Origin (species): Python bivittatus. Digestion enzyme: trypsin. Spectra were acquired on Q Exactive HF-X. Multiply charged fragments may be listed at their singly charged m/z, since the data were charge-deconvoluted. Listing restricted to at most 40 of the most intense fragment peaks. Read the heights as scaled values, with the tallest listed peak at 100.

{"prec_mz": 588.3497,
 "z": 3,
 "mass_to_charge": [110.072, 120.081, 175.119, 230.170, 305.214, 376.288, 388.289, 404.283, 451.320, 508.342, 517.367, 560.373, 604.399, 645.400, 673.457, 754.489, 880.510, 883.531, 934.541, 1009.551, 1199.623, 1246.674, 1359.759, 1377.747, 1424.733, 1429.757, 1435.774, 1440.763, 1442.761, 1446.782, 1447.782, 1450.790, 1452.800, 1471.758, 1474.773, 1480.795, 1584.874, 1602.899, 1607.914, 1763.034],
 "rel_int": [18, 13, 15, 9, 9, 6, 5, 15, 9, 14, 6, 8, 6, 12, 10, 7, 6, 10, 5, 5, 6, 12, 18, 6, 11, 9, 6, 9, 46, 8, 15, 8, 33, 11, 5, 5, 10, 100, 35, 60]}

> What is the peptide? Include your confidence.
* [+304.2071]-VISFEEFK[+304.2071]R, high

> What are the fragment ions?
* 175.12 = y1
* 754.49 = y3
* 883.53 = y4
* 1246.67 = y7
* 1359.76 = y8
* 404.28 = b1
* 517.37 = b2
* 604.40 = b3
* 880.51 = b5
* 1009.55 = b6
* 376.29 = a1
* 1763.03 = precursor
* 120.08 = immonium F
* 305.21 = intact tag

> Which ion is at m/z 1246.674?
m/z: 1246.674 | Ion: y7 | Description: the last 7 residues (SFEEFKR), charge 1+